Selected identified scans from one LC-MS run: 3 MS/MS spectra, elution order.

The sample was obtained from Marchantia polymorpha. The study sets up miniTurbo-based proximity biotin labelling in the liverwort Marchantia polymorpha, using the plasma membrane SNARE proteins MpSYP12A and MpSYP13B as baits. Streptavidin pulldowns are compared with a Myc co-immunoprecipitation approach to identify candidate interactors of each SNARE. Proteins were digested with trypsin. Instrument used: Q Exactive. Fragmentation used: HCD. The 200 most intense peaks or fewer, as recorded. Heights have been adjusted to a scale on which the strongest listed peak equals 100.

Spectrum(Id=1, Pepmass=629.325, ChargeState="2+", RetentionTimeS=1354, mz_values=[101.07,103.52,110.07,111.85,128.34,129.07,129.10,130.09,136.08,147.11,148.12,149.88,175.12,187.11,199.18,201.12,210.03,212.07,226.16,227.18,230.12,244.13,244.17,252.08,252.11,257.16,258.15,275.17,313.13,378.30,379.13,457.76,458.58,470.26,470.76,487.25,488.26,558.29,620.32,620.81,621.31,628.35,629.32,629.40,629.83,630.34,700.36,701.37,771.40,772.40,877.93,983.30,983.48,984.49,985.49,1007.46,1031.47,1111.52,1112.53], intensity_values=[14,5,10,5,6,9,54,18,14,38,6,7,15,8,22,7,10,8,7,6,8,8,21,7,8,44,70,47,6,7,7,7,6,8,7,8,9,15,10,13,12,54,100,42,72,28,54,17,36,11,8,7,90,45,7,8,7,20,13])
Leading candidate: LLSRDDAPDQK
How sure: 0.99
Theoretical neutral mass: 1256.6361 Da
Backbone bonds with an ion: 5 of 10
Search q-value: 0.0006
Ions assigned:
147.11  y1
275.17  y2
487.25  y4
558.29  y5
1031.47  y9
227.18  b2
700.36  b6
771.40  b7
983.48  b9
1111.52  b10
129.10  y1-H2O
130.09  y1-NH3
257.16  y2-H2O
258.15  y2-NH3
199.18  a2
620.32  p-H2O(2+)
620.81  p-NH3(2+)
629.32  p(2+)
201.12  int. LS
101.07  Q immonium
148.12  y1 isotope
621.31  p-NH3(2+) isotope
629.83  p(2+) isotope
630.34  p(2+) 2nd isotope
701.37  b6 isotope
772.40  b7 isotope
984.49  b9 isotope
985.49  b9 2nd isotope
1112.53  b10 isotope

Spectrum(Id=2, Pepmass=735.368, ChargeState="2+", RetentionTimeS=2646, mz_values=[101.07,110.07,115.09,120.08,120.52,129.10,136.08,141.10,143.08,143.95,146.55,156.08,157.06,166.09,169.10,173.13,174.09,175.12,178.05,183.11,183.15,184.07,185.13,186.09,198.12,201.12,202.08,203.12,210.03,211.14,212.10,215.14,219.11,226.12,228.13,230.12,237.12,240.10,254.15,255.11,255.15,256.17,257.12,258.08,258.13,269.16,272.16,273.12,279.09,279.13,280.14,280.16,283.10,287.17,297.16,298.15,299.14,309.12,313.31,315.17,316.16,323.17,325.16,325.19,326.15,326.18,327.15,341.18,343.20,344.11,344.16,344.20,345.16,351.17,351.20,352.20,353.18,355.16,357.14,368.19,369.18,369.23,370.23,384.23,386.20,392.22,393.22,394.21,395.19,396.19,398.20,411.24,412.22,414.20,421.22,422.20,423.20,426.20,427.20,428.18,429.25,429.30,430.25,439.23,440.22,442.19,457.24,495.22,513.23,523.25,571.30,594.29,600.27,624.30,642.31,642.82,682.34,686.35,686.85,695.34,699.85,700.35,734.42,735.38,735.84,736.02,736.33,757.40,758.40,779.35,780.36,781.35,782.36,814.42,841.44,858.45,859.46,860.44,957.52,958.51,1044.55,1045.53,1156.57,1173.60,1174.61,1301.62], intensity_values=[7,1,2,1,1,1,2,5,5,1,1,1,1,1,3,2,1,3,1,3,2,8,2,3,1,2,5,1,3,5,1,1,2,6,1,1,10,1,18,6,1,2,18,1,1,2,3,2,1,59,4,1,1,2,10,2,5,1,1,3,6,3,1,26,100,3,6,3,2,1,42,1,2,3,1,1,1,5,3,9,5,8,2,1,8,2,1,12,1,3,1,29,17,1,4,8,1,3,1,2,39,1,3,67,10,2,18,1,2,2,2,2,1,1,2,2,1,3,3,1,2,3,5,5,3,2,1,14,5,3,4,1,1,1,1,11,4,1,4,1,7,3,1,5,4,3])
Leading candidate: APQESVTPYQPPR
How sure: 0.90
Theoretical neutral mass: 1468.7310 Da
Backbone bonds with an ion: 9 of 12
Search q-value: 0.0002
Ions assigned:
175.12  y1
369.23  y3
757.40  y6
858.45  y7
957.52  y8
1044.55  y9
1173.60  y10
699.85  y12(2+)
169.10  b2
297.16  b3
426.20  b4
513.23  b5
352.20  y3-NH3
1156.57  y10-NH3
495.22  b5-H2O
594.29  b6-H2O
695.34  b7-H2O
141.10  a2
269.16  a3
398.20  a4
101.07  Q immonium
136.08  Y immonium
370.23  y3 isotope
427.20  b4 isotope
700.35  y12(2+) isotope
758.40  y6 isotope
859.46  y7 isotope
958.51  y8 isotope
1174.61  y10 isotope

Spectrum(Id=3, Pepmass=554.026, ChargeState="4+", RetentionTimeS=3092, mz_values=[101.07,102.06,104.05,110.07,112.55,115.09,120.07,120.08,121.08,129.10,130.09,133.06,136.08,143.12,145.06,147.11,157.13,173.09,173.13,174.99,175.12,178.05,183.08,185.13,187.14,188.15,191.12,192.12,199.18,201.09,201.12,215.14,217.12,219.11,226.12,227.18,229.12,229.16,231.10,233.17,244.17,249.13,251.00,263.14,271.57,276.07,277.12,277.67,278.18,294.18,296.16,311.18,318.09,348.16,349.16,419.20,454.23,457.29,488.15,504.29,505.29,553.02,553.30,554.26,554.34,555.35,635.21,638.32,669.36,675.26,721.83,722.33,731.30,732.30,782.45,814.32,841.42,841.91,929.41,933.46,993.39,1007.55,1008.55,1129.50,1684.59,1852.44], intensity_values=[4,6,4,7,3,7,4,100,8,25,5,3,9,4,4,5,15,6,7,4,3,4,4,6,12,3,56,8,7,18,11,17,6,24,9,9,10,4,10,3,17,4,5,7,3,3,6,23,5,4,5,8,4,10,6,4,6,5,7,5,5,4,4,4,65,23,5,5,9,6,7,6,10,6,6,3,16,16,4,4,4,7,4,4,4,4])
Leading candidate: AFEAISDDDKNPQLDPGRPK
How sure: 0.99
Theoretical neutral mass: 2212.0760 Da
Backbone bonds with an ion: 11 of 19
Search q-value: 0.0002
Ions assigned:
147.11  y1
244.17  y2
457.29  y4
277.67  y5(2+)
669.36  y6
782.45  y7
1007.55  y9
504.29  y9(2+)
841.42  y15(2+)
933.46  y17(2+)
219.11  b2
348.16  b3
419.20  b4
129.10  y1-H2O
130.09  y1-NH3
191.12  a2
157.13  int. AI-CO
173.09  int. EA-CO
173.13  int. IS-CO
183.08  int. EA-H2O
185.13  int. AI
201.09  int. EA
201.12  int. IS
226.12  int. PQ
229.12  int. LD
311.18  int. PGR
318.09  int. SDD
454.23  int. PQLD
101.07  Q immonium
102.06  E immonium
120.08  F immonium
121.08  F immonium isotope
192.12  a2 isotope
278.18  y5(2+) isotope
841.91  y15(2+) isotope
1008.55  y9 isotope